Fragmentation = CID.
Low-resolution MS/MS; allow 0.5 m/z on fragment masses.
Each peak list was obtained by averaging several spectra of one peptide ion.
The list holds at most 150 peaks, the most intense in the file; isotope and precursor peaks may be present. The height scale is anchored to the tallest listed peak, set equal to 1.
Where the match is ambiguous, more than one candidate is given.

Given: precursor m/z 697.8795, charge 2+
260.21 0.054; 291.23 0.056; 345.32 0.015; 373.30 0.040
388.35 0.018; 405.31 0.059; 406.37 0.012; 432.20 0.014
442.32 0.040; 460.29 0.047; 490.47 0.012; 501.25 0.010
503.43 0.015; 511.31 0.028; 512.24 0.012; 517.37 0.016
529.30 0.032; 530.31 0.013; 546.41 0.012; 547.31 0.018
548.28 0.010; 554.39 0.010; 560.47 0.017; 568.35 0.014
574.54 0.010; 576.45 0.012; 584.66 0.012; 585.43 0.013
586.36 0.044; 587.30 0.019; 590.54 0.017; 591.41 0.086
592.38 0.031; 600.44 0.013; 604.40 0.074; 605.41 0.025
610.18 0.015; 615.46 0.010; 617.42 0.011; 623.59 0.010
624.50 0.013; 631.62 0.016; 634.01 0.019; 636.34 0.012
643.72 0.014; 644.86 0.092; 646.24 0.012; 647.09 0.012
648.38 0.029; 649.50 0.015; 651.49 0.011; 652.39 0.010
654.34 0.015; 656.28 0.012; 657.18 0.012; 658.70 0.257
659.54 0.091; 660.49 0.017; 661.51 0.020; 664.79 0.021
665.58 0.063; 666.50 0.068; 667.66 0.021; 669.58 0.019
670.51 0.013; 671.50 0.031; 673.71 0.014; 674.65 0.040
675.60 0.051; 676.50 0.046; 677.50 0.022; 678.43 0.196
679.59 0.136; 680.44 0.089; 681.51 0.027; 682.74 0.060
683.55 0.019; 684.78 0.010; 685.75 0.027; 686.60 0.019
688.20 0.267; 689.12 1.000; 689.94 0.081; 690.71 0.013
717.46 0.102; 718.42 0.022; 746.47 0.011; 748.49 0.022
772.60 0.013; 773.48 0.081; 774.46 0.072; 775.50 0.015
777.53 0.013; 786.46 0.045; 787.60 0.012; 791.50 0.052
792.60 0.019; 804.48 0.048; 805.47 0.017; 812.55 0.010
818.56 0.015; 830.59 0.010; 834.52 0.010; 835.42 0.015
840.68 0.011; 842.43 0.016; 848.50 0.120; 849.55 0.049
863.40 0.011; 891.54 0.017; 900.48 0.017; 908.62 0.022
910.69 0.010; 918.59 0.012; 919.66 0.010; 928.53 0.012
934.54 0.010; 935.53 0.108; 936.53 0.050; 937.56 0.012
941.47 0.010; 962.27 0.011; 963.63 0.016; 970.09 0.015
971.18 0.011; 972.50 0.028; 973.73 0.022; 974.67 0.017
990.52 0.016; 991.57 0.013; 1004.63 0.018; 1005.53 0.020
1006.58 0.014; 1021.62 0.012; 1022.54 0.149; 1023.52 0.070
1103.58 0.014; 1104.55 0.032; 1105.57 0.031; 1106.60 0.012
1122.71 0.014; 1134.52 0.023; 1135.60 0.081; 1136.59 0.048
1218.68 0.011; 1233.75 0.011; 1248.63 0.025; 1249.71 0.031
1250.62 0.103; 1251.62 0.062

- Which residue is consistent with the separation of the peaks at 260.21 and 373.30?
  Observed difference: 113.09. Matching residue: leucine or isoleucine (L/I). Residue mass: 113.08.

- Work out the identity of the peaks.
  {"291.23": "y1", "405.31": "y2", "591.41": "y3", "678.43": "y4", "791.50": "y5", "848.50": "y6", "935.53": "y7", "1022.54": "y8", "1135.60": "y9", "260.21": "b1", "373.30": "b2", "460.29": "b3", "604.40": "b5", "717.46": "b6", "804.48": "b7", "1104.55": "b9", "773.48": "y5-18", "1005.53": "y8-17", "442.32": "b3-18", "529.30": "b4-18", "586.36": "b5-18", "786.46": "b7-18", "972.50": "b8-18", "689.12": "precursor-18^2", "406.37": "y2 M+1", "530.31": "b4-18 M+1", "587.30": "b5-18 M+1", "592.38": "y3 M+1", "605.41": "b5 M+1", "718.42": "b6 M+1", "787.60": "b7-18 M+1", "792.60": "y5 M+1", "805.47": "b7 M+1", "849.55": "y6 M+1", "936.53": "y7 M+1", "1006.58": "y8-17 M+1", "1023.52": "y8 M+1", "1136.59": "y9 M+1"}

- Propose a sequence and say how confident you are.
  1) (+144.10)-DISSGLSWNK(+144.10) 99%

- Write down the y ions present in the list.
  y1, y2, y3, y4, y5, y6, y7, y8 and y9.